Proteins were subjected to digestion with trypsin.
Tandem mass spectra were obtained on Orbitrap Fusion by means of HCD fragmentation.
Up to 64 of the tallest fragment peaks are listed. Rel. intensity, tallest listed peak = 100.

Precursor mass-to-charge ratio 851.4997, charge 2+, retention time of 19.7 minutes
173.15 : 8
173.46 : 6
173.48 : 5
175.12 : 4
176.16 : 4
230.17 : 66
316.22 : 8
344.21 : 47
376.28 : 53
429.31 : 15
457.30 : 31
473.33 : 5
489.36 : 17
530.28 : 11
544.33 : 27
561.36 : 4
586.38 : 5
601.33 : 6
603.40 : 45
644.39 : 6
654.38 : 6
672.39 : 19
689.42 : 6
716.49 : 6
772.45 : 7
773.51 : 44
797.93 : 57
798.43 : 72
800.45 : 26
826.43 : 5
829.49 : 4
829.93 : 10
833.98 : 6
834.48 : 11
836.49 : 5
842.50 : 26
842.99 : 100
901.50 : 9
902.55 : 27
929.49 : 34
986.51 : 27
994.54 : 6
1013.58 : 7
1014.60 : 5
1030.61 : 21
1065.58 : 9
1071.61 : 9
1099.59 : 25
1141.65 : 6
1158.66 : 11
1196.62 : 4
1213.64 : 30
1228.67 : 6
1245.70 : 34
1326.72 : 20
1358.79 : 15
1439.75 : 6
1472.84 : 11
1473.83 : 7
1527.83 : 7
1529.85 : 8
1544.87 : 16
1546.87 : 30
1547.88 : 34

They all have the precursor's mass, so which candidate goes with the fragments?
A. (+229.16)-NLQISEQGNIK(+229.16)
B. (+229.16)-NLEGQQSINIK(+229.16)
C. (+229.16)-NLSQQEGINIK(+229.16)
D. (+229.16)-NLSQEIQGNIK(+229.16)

Option C, (+229.16)-NLSQQEGINIK(+229.16).

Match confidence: 0.99
Annotation:
230.17,tag ion
316.22,a1+
344.21,b1+
376.28,y1+
429.31,a2+
457.30,b2+
489.36,y2+
544.33,b3+
586.38,y3-NH3+
603.40,y3+
644.39,a4+
654.38,b4-H2O+
672.39,b4+
716.49,y4+
772.45,a5+
773.51,y5+
800.45,b5+
842.99,prec-NH3++
901.50,a6+
902.55,y6+
929.49,b6+
986.51,b7+
1013.58,y7-NH3+
1030.61,y7+
1099.59,b8+
1141.65,y8-NH3+
1158.66,y8+
1196.62,b9-NH3+
1213.64,b9+
1228.67,y9-NH3+
1245.70,y9+
1326.72,b10+
1358.79,y10+